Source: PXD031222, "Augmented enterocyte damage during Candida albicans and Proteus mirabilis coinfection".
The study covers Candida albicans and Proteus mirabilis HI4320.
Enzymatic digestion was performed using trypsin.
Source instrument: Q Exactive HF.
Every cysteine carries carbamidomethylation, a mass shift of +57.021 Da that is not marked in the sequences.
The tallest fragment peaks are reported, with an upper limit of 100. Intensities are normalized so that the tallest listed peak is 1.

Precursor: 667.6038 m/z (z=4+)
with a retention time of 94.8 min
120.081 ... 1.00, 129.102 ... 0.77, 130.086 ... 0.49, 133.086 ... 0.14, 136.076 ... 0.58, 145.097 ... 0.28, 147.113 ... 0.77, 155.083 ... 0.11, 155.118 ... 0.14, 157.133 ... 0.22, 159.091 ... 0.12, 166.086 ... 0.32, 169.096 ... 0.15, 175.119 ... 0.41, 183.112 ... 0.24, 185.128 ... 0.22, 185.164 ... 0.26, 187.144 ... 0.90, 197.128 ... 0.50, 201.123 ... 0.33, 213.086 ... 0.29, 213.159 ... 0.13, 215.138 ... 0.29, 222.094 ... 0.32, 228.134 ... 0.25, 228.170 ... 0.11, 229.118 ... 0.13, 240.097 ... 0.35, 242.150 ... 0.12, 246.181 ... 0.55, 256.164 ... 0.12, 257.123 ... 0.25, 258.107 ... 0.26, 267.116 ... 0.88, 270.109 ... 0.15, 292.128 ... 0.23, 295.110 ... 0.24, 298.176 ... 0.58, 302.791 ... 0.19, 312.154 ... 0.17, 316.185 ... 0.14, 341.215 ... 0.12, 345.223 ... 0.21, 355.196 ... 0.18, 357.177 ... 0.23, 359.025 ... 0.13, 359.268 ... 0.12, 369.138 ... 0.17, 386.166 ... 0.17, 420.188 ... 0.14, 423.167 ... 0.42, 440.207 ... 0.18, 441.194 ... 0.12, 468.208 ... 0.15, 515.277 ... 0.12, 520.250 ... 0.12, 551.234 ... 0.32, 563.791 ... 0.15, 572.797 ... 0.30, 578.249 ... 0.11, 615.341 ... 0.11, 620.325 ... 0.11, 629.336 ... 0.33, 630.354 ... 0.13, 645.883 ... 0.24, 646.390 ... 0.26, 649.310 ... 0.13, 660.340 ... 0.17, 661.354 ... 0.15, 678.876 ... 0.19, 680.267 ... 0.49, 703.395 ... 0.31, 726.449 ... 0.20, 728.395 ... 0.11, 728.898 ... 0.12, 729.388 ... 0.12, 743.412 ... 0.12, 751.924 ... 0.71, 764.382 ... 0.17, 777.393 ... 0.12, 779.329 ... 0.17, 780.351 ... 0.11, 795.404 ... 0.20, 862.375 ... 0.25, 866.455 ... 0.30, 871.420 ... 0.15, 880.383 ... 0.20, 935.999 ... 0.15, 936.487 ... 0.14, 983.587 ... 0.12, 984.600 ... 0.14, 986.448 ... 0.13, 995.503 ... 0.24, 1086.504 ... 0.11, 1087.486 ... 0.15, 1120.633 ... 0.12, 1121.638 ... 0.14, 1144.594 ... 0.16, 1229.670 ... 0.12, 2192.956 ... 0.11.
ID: MYQQEVTITAPN[Deamidated]GLHTRPAAQLVK - probable, 90%
Modified residues: deamidation on N12 | Calculated monoisotopic mass: 2666.3850 Da | Precursor error: +0.4 ppm | Matched intensity: 41% | From protein: Phosphocarrier protein HPr (hpr, B4EZR6) | Protein positions: 1-24 | Neutral mass: 2666.386 Da
Peaks accounted for:
129.10  y1-H2O
130.09  y1-NH3
136.08  immonium Y
147.11  y1
228.17  y2-H2O
246.18  y2
267.12  a2
270.11  internal PN[Deamidated]G
295.11  b2
298.18  internal TIT-H2O
316.19  internal TIT
341.22  internal QLV
357.18  internal QEV
359.27  y3
386.17  internal QQE
420.19  internal YQQ
423.17  b3
520.25  internal PN[Deamidated]GLH
551.23  b4
630.35  y18^3
645.88  y12^2
646.39  y12^2+i
680.27  b5
703.40  y13^2
726.45  y7
743.41  y14-NH3^2
751.92  y14^2
779.33  b6
862.38  b7-H2O
880.38  b7
983.59  y9